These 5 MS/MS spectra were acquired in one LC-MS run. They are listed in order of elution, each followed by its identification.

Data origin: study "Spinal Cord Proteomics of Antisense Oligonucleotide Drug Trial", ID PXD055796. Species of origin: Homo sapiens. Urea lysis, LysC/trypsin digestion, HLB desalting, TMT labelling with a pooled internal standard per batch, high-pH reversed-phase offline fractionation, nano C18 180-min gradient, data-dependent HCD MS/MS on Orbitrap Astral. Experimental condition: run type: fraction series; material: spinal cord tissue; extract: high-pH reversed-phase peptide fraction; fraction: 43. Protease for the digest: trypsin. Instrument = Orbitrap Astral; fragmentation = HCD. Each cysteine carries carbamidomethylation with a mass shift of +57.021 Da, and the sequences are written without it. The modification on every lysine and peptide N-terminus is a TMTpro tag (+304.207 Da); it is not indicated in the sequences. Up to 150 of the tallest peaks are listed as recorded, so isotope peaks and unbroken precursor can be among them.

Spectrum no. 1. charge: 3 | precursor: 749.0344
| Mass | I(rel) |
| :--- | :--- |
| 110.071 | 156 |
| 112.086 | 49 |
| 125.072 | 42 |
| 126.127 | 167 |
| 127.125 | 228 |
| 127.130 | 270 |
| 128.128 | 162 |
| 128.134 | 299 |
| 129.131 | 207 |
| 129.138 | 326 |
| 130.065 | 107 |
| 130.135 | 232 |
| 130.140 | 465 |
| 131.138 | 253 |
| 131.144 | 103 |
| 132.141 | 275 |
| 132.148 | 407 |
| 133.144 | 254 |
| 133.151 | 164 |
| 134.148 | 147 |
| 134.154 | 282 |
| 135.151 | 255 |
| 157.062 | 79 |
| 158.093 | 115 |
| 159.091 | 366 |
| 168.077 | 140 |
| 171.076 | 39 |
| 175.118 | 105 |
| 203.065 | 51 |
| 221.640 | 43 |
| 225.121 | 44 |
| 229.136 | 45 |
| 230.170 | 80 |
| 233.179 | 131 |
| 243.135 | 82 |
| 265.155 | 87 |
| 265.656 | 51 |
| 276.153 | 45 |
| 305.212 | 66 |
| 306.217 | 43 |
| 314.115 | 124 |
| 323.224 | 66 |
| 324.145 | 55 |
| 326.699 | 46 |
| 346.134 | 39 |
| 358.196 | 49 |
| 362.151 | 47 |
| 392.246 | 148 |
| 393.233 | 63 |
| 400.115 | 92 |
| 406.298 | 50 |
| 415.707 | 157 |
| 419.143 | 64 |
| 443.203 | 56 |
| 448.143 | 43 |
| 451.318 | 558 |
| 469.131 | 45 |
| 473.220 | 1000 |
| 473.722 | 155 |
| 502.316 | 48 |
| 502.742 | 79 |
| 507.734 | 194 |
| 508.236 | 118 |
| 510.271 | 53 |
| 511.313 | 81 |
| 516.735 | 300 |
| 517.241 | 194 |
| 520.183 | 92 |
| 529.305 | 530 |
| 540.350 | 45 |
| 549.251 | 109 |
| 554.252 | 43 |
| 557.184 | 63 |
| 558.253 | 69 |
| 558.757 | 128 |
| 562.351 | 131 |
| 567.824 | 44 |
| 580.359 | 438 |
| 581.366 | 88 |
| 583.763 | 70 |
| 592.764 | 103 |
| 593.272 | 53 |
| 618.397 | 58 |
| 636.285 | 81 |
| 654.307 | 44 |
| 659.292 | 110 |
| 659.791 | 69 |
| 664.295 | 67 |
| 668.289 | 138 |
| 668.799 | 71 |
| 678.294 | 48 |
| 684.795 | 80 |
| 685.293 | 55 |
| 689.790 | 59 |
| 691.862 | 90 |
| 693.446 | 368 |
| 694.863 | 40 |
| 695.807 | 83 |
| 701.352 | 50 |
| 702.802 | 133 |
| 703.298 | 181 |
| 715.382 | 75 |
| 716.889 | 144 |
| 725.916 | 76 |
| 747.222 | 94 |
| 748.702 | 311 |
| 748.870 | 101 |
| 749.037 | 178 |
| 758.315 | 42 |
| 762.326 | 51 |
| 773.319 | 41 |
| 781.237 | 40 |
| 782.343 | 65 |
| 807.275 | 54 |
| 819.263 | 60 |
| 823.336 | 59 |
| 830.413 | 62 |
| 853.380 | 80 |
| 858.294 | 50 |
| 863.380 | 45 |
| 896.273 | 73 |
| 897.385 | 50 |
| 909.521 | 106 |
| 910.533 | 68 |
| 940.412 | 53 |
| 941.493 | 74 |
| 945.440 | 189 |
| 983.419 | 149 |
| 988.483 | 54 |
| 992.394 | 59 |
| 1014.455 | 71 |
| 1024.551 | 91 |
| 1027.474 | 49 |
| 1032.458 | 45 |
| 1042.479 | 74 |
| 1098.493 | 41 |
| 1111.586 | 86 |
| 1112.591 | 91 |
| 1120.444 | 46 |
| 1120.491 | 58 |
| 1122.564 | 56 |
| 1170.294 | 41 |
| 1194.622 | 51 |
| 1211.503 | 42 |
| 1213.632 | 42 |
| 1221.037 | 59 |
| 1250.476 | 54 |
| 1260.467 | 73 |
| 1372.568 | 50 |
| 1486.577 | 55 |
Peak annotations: {"451.318": "y1", "580.359": "y2", "693.446": "y3", "909.521": "y5", "1024.551": "y6", "1111.586": "y7", "392.246": "b1", "529.305": "b2", "265.155": "b2^2+", "715.382": "b3", "358.196": "b3^2+", "830.413": "b4", "415.707": "b4^2+", "945.440": "b5", "473.220": "b5^2+", "1032.458": "b6", "516.735": "b6^2+", "668.289": "b9^2+", "897.385": "b13^2+", "562.351": "y2-18", "1194.622": "y8-18", "1014.455": "b6-18", "507.734": "b6-18^2+", "558.253": "b7-18^2+", "659.292": "b9-18^2+", "702.802": "b10-18^2+", "748.702": "precursor^3+", "203.065": "internal DS", "225.121": "internal EL-18", "243.135": "internal EL", "324.145": "internal HW", "419.143": "internal DDST", "110.071": "imm. H", "159.091": "imm. W", "305.212": "whole tag", "126.127": "reporter", "127.125": "reporter", "127.130": "reporter", "128.128": "reporter", "128.134": "reporter", "129.131": "reporter", "129.138": "reporter", "130.135": "reporter", "130.140": "reporter", "131.138": "reporter", "131.144": "reporter", "132.141": "reporter", "132.148": "reporter", "133.144": "reporter", "133.151": "reporter", "134.148": "reporter", "134.154": "reporter", "135.151": "reporter", "265.656": "b2^2+ M+1", "473.722": "b5^2+ M+1", "508.236": "b6-18^2+ M+1", "517.241": "b6^2+ M+1", "558.757": "b7-18^2+ M+1", "581.366": "y2 M+1", "659.791": "b9-18^2+ M+1", "703.298": "b10-18^2+ M+1", "749.037": "precursor^3+ M+1", "1112.591": "y7 M+1"}
ID: SHWDDSTSDSELEK via the M+1 peak
Estimated probability: 0.99
Not ruled out: -
Matched intensity: 68%
Bonds covered: 12 of 13
From protein: Microtubule-associated protein 1A (MAP1A, P78559)
Location: 2099-2112
Organism: Homo sapiens

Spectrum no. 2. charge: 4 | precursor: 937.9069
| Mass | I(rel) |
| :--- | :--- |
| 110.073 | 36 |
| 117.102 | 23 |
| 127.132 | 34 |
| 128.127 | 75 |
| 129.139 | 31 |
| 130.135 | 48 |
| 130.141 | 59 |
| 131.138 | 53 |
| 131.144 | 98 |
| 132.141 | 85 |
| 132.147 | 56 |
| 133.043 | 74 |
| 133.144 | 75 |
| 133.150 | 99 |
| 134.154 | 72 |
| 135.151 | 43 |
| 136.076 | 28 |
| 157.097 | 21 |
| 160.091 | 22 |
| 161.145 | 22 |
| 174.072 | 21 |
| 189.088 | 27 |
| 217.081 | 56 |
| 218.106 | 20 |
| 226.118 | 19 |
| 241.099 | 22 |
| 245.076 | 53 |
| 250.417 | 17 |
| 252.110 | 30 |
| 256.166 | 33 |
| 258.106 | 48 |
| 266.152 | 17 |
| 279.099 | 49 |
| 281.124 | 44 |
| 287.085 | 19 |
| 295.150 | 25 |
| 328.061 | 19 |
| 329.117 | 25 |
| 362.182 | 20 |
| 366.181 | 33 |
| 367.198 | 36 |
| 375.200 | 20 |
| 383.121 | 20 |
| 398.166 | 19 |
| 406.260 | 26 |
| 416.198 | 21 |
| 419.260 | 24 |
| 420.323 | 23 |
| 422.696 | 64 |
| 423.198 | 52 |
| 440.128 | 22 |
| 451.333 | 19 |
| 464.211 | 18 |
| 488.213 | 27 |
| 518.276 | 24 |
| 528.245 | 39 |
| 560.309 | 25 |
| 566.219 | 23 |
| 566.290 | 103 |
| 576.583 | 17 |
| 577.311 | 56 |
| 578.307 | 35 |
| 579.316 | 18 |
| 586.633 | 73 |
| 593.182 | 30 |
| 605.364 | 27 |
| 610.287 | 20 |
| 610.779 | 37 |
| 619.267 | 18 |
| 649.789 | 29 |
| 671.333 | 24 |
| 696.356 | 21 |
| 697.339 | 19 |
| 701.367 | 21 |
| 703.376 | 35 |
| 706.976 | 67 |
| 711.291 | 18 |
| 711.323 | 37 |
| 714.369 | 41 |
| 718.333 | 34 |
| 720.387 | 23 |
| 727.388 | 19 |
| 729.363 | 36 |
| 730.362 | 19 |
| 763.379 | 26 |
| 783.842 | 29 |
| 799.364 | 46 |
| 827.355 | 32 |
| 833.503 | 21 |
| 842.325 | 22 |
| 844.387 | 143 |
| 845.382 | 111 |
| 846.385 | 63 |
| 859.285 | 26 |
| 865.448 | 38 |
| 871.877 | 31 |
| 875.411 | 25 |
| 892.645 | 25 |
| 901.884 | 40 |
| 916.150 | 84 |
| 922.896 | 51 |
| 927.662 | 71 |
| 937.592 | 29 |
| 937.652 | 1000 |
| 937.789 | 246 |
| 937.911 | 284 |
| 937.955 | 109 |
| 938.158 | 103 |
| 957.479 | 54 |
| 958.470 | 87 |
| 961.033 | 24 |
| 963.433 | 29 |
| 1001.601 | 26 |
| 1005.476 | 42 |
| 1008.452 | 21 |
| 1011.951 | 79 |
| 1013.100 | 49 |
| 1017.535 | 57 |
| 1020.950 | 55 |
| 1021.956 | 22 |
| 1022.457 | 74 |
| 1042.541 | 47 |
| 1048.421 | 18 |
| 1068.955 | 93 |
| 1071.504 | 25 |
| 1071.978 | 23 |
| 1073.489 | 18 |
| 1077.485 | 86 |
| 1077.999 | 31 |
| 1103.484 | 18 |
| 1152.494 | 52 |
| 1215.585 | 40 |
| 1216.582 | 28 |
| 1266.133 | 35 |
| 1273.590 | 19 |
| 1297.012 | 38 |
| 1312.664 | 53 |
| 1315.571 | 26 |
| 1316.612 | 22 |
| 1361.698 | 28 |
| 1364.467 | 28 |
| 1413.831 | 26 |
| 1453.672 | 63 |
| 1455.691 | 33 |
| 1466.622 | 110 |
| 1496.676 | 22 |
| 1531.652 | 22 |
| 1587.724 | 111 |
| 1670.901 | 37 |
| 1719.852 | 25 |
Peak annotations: {"577.311": "y5", "714.369": "y6", "1215.585": "y10", "1316.612": "y11", "1453.672": "y12", "799.364": "y14^2+", "1020.950": "y18^2+", "406.260": "b1", "566.290": "b2", "729.363": "b3", "844.387": "b4", "957.479": "b5", "696.356": "y6-18", "697.339": "y6-17", "718.333": "y12-18^2+", "963.433": "y17-18^2+", "1011.951": "y18-18^2+", "701.367": "a3", "110.073": "imm. H", "133.043": "imm. C(cam)", "136.076": "imm. Y", "127.132": "reporter", "128.127": "reporter", "129.139": "reporter", "130.135": "reporter", "130.141": "reporter", "131.138": "reporter", "131.144": "reporter", "132.141": "reporter", "132.147": "reporter", "133.144": "reporter", "133.150": "reporter", "134.154": "reporter", "135.151": "reporter", "730.362": "b3 M+1", "1216.582": "y10 M+1"}
ID: TCYDIDECSEQPSVCGSHTICNNHPGTFR via the M+3 peak
Estimated probability: 0.90
Not ruled out: -
Matched intensity: 25%
Bonds covered: 12 of 28
From protein: Nidogen-1 (NID1, P14543)
Location: 707-735
Organism: Homo sapiens

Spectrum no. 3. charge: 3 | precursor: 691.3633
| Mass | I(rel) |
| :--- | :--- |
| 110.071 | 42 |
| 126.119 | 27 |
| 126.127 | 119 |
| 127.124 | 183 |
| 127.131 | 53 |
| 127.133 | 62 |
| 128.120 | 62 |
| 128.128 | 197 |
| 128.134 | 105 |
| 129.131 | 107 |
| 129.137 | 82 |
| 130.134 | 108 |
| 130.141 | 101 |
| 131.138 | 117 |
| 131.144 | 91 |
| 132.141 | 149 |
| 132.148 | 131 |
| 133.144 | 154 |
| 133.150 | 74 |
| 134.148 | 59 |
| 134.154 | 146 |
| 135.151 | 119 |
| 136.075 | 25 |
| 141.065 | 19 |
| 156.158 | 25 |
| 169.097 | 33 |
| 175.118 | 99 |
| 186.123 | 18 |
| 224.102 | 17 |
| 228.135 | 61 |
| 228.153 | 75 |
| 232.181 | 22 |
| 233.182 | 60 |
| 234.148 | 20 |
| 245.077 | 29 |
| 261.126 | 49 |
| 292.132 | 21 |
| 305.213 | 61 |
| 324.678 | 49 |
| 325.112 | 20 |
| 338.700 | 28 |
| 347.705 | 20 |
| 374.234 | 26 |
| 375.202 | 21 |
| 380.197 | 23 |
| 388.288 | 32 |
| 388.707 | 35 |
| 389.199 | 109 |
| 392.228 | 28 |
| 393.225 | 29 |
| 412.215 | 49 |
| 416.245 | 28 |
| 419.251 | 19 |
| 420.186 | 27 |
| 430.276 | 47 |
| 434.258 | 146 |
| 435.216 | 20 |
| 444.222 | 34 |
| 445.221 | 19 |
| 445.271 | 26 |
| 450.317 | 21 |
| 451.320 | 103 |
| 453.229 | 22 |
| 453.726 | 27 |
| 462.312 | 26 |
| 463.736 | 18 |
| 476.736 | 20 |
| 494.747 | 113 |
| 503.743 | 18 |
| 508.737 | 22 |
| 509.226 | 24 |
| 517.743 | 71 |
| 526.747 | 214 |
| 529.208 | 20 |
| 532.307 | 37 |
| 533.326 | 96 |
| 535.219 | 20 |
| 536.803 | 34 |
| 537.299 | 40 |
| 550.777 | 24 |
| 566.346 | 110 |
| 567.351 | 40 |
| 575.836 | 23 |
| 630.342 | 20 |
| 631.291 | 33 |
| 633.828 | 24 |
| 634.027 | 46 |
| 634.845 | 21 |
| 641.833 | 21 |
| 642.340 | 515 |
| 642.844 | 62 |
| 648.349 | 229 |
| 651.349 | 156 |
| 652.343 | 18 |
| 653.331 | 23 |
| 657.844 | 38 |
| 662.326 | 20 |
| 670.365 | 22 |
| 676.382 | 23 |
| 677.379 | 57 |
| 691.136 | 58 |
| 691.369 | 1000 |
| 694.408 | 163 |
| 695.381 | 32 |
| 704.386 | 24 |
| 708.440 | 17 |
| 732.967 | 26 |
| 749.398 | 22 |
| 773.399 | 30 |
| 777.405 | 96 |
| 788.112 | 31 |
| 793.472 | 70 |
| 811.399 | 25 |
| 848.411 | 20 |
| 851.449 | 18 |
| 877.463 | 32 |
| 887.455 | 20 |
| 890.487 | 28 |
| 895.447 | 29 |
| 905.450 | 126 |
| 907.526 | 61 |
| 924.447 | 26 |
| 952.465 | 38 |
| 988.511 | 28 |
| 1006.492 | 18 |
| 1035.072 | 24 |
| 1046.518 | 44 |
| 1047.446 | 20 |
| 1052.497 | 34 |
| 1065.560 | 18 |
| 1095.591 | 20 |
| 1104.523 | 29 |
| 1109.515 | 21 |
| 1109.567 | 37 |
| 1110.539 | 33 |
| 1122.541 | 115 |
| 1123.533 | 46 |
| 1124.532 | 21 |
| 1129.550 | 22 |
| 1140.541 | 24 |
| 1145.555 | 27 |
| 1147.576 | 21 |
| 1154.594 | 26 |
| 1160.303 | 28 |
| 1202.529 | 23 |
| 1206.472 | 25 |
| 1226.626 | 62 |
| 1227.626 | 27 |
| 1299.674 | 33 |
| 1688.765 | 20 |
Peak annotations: {"451.320": "y1", "566.346": "y2", "694.408": "y3", "347.705": "y3^2+", "793.472": "y4", "907.526": "y5", "434.258": "b1", "533.326": "b2", "648.349": "b3", "777.405": "b4", "905.450": "b5", "1052.497": "b6", "677.379": "y3-17", "890.487": "y5-17", "811.399": "y11-17^2+", "630.342": "b3-18", "887.455": "b5-18", "1147.576": "b7-18", "749.398": "a4", "877.463": "a5", "691.369": "precursor^3+", "305.213": "whole tag", "126.119": "reporter", "126.127": "reporter", "127.124": "reporter", "127.131": "reporter", "127.133": "reporter", "128.128": "reporter", "128.134": "reporter", "129.131": "reporter", "129.137": "reporter", "130.134": "reporter", "130.141": "reporter", "131.138": "reporter", "131.144": "reporter", "132.141": "reporter", "132.148": "reporter", "133.144": "reporter", "133.150": "reporter", "134.148": "reporter", "134.154": "reporter", "135.151": "reporter", "567.351": "y2 M+1"}
ID: EVDEQM(ox)LNVQN(deam)K
Estimated probability: 0.99
Not ruled out: -
Matched intensity: 53%
Bonds covered: 11 of 11

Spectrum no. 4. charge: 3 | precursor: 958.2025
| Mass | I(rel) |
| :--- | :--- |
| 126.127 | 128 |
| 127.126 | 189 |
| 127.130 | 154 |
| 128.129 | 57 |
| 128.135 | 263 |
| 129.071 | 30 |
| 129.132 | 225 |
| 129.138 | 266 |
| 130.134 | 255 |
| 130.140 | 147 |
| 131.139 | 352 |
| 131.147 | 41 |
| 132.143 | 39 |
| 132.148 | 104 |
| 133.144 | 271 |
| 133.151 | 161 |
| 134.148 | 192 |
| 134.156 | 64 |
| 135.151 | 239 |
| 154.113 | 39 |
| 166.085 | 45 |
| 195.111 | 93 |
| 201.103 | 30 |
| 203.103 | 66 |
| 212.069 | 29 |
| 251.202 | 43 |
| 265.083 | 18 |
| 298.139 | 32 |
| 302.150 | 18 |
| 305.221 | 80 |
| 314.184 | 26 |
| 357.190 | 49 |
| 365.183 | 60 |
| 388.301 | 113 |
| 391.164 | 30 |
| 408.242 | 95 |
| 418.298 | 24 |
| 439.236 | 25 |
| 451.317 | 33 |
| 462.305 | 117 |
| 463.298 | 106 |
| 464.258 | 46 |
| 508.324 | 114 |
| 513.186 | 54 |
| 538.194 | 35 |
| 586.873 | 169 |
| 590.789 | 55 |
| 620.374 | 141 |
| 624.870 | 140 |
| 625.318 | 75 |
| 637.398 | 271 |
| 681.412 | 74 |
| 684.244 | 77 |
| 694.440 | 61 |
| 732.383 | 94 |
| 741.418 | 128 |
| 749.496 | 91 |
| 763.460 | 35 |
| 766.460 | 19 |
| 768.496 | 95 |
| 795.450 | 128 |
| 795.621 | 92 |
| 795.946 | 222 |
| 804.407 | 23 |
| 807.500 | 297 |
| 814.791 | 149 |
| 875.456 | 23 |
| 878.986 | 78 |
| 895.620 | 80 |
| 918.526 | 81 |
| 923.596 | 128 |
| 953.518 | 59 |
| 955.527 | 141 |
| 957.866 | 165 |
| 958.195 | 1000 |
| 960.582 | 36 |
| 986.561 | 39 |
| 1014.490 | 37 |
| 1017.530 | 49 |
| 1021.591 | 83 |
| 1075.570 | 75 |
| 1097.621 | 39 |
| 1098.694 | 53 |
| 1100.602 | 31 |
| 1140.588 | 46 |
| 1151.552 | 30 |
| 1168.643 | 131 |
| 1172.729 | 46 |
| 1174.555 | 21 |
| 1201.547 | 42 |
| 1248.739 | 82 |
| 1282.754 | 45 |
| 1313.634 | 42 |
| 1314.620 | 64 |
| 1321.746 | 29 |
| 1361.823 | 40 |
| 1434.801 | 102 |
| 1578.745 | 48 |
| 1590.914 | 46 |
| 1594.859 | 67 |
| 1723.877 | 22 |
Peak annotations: {"451.317": "y1", "637.398": "y2", "807.500": "y4", "923.596": "b2", "462.305": "b2^2+", "1248.739": "b5", "624.870": "b5^2+", "1361.823": "b6", "681.412": "b6^2+", "1590.914": "b8", "795.946": "b8^2+", "620.374": "y2-17", "918.526": "y5-17", "1168.643": "y7-17", "804.407": "y11-17^2+", "878.986": "b10-18^2+", "463.298": "a1", "357.190": "internal GIW", "439.236": "internal PPMI", "126.127": "reporter", "127.126": "reporter", "127.130": "reporter", "128.129": "reporter", "128.135": "reporter", "129.132": "reporter", "129.138": "reporter", "130.134": "reporter", "130.140": "reporter", "131.139": "reporter", "131.147": "reporter", "132.143": "reporter", "132.148": "reporter", "133.144": "reporter", "133.151": "reporter", "134.148": "reporter", "134.156": "reporter", "135.151": "reporter"}
ID: WKPPMIDNPSYQGIWK
Estimated probability: 0.85
Not ruled out: anything else (0.15)
Matched intensity: 52%
Bonds covered: 7 of 15
From protein: Calnexin (CANX, P27824)
Location: 383-398
Organism: Homo sapiens

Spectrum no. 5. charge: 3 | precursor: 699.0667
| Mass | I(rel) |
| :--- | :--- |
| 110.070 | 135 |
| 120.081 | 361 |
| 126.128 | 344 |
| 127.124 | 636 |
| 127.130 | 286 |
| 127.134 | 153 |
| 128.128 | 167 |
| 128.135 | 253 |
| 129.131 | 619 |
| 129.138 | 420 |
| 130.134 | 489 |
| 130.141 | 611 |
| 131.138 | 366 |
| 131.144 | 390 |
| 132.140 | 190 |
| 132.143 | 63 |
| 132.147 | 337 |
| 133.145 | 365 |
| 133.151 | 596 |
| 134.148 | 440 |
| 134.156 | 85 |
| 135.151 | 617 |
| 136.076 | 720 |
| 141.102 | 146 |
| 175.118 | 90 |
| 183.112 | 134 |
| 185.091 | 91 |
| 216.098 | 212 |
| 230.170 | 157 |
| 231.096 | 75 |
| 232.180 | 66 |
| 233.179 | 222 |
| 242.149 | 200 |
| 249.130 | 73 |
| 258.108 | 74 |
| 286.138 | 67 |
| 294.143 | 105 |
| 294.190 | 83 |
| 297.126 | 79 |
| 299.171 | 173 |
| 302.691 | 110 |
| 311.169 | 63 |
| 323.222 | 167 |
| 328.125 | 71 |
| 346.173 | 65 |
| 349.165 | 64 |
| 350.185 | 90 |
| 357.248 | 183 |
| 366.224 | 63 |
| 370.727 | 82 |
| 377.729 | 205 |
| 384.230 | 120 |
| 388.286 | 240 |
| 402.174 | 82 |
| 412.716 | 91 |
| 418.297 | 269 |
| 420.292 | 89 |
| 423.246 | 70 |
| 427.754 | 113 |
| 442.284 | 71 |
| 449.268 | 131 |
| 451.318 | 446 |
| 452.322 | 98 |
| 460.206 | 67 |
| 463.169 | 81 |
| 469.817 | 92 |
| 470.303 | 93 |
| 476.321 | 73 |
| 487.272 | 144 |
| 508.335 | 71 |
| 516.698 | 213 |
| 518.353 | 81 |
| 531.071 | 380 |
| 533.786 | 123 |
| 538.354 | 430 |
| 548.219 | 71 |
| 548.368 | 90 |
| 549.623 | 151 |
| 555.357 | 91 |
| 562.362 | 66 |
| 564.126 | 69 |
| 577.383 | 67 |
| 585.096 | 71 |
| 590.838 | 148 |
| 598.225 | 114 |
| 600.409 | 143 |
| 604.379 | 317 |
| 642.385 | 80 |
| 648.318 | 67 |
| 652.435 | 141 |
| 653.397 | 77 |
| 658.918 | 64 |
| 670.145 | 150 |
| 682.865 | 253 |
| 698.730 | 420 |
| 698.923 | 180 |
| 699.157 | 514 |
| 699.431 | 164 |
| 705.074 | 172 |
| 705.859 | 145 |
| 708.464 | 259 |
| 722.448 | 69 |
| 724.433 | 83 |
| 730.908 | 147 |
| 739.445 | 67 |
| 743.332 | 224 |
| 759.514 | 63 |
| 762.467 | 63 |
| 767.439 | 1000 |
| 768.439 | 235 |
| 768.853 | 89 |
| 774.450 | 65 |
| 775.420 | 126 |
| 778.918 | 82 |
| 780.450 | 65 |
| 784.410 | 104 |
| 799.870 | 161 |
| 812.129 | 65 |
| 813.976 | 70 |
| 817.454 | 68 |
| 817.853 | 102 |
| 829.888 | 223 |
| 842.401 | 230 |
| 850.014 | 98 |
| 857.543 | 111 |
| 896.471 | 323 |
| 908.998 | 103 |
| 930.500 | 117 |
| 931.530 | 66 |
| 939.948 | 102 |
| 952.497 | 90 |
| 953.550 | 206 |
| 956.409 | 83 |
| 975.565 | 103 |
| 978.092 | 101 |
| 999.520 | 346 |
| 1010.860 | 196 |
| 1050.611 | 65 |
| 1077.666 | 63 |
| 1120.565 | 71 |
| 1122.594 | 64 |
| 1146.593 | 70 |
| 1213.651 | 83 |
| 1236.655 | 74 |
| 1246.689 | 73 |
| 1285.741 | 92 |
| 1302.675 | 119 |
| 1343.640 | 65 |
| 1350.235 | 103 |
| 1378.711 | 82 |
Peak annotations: {"451.318": "y1", "538.354": "y2", "708.464": "y4", "1077.666": "y7", "418.297": "b1", "604.379": "b2", "767.439": "b3", "930.500": "b4", "999.520": "b5-18", "739.445": "a3", "698.730": "precursor^3+", "299.171": "internal LQG", "136.076": "imm. Y", "126.128": "reporter", "127.124": "reporter", "127.130": "reporter", "127.134": "reporter", "128.128": "reporter", "128.135": "reporter", "129.131": "reporter", "129.138": "reporter", "130.134": "reporter", "130.141": "reporter", "131.138": "reporter", "131.144": "reporter", "132.140": "reporter", "132.143": "reporter", "132.147": "reporter", "133.145": "reporter", "133.151": "reporter", "134.148": "reporter", "134.156": "reporter", "135.151": "reporter", "452.322": "y1 M+1", "768.439": "b3 M+1"}
ID: LWYYSQLQGLSK via the M+1 peak
Estimated probability: 0.99
Not ruled out: -
Matched intensity: 48%
Bonds covered: 8 of 11
From protein: Adenomatous polyposis coli protein 2 (APC2, O95996)
Location: 153-164
Organism: Homo sapiens